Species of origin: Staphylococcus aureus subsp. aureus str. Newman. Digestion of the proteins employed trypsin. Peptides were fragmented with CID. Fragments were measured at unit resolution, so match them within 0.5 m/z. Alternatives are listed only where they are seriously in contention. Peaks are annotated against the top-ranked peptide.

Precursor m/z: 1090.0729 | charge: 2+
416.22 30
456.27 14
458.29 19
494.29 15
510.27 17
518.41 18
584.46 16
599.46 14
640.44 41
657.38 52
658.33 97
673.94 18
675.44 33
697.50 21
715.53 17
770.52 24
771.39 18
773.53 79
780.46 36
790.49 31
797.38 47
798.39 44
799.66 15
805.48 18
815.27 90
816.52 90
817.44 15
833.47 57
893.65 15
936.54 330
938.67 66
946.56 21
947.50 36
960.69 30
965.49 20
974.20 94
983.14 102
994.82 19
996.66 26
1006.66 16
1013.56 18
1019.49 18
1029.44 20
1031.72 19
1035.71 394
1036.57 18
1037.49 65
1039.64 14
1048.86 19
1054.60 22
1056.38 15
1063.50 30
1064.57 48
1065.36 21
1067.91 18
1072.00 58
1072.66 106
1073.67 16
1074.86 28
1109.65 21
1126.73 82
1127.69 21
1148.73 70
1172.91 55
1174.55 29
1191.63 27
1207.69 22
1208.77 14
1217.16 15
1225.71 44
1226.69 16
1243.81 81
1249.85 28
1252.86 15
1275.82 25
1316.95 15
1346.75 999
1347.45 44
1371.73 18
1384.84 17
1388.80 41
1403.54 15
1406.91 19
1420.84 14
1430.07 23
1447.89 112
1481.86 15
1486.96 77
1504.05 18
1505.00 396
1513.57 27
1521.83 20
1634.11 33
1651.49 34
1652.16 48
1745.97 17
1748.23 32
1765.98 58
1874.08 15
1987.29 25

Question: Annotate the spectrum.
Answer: y(3)+ 416.22, y(6)+ 773.53, y(7)+ 936.54, y(8)+ 1035.71, y(9)+ 1148.73, y(10)+ 1249.85, y(11)+ 1346.75, y(12)+ 1447.89, y(13)+ 1505.00, y(15)+ 1765.98, y(16)++ 947.50, y(17)++ 983.14, b(6)+ 675.44, b(8)+ 833.47, b(12)+ 1243.81, b(14)+ 1521.83, y(5)-H2O+ 640.44, y(13)-H2O+ 1486.96, y(17)-H2O++ 974.20, b(6)-H2O+ 657.38, b(6)-NH3+ 658.33, b(11)-H2O+ 1126.73, b(12)-H2O+ 1225.71, b(13)-H2O+ 1388.80, y(8)+ M+1 1036.57

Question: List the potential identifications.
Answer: TIAQNFGTPTIVYDELQIR (0.99)

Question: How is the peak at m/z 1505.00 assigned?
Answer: Assignment for m/z 1505.00: y(13)+, i.e. the last 13 residues (GTPTIVYDELQIR), charge 1+.